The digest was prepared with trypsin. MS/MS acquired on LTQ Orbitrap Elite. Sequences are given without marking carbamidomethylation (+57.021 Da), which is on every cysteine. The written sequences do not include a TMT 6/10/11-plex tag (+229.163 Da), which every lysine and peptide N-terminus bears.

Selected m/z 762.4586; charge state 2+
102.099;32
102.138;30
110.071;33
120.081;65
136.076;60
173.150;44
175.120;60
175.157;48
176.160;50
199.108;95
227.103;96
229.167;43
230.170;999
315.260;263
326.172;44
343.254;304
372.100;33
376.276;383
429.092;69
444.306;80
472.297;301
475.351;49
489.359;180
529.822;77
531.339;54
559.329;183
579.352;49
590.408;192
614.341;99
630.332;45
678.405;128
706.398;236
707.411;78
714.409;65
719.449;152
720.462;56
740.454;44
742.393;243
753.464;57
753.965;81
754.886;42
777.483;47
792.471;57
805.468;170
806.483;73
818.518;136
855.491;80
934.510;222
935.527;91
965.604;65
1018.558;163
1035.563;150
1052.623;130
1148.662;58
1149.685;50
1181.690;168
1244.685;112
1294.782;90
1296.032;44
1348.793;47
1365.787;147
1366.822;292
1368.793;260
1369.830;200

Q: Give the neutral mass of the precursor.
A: Result 1522.903 Da; calc: (m/z − 1.00728) × 2.

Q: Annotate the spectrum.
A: 120.081 -> imm. F, 230.170 -> cleaved tag, 315.260 -> a1, 343.254 -> b1, 376.276 -> y1, 444.306 -> a2, 472.297 -> b2, 489.359 -> y2, 531.339 -> a3, 559.329 -> b3, 590.408 -> y3, 678.405 -> a4, 706.398 -> b4, 719.449 -> y4, 805.468 -> b5, 818.518 -> y5, 934.510 -> b6, 1035.563 -> b7, 1052.623 -> y7

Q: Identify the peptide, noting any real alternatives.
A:
1) IESFVETLK (confidence 99%)

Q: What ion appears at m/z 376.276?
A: m/z 376.276 is labelled y1, which refers to the last residue (K), charge 1+.

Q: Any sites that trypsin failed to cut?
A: Zero.

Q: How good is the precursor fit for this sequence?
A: The computed m/z is 762.4579; the error is therefore +0.9 ppm.

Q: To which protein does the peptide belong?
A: Translation initiation factor eIF2B subunit beta (Eif2b2, Q62818), residues 15 to 23.